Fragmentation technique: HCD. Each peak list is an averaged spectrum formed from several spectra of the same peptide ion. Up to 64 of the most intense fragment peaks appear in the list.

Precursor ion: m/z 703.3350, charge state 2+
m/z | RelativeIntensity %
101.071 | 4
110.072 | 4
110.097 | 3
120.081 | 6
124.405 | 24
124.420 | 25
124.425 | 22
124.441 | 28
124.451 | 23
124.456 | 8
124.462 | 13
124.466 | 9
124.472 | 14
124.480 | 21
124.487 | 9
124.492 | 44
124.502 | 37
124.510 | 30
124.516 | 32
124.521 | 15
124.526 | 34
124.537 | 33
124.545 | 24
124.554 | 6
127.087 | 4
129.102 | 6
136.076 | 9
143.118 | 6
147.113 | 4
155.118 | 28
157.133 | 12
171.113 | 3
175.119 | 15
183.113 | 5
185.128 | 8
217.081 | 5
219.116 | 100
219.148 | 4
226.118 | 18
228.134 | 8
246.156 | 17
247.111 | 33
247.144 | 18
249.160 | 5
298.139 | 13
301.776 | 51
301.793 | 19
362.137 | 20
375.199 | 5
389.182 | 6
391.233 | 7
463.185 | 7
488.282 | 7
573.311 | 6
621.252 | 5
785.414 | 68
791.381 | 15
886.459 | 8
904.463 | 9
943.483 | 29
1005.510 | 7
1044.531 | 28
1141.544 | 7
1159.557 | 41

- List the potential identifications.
  M(+15.99)VDTGTPAELEAR, 99%

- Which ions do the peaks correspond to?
  175.119: y1 | 246.156: y2 | 375.199: y3 | 488.282: y4 | 785.414: y7 | 886.459: y8 | 943.483: y9 | 1044.531: y10 | 1159.557: y11 | 247.111: b2 | 362.137: b3 | 463.185: b4 | 621.252: b6 | 1141.544: y11-H2O | 183.113: b2-CH4SO | 298.139: b3-CH4SO | 219.116: a2